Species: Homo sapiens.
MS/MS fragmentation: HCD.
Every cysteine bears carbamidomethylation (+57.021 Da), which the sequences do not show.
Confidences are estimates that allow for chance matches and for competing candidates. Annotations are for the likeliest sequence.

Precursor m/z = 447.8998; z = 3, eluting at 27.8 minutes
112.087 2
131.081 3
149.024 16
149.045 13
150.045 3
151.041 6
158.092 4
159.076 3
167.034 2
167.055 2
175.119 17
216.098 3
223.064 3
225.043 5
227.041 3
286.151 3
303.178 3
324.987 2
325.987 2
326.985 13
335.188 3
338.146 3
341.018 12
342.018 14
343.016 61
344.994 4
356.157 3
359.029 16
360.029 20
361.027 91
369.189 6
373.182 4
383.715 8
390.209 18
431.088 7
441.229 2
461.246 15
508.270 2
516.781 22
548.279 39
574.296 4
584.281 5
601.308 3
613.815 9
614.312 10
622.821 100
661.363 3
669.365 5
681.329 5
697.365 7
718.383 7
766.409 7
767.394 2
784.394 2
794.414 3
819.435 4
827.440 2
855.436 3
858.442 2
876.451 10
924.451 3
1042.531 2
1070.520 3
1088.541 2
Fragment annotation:
112.087	imm(R-17)
131.081	GT-28 internal
158.092	y1-17
159.076	GT internal
175.119	y1
216.098	SQ internal
286.151	y2-17
303.178	y2
369.189	PDR internal
373.182	y3-17
390.209	y3
441.229	b9^2
461.246	y4
508.270	y10-17^2
516.781	y10^2
548.279	y5
574.296	y11^2
584.281	PDRGTG internal
613.815	y12-18^2
614.312	y12-17^2
622.821	y12^2
661.363	y6
681.329	b7
718.383	y7
794.414	b8
819.435	y8
858.442	y9-18
876.451	y9
What it could be:
- PPDRGTGLSASQR 99%
Calculated mass: 1340.6797 Da; Matched intensity: 47%; Protein match: Break repair meiotic recombinase recruitment factor 1 (BRME1, Q0VDD7); Taxon: Homo sapiens; Neutral mass: 1340.678 Da; Order taken from the database: none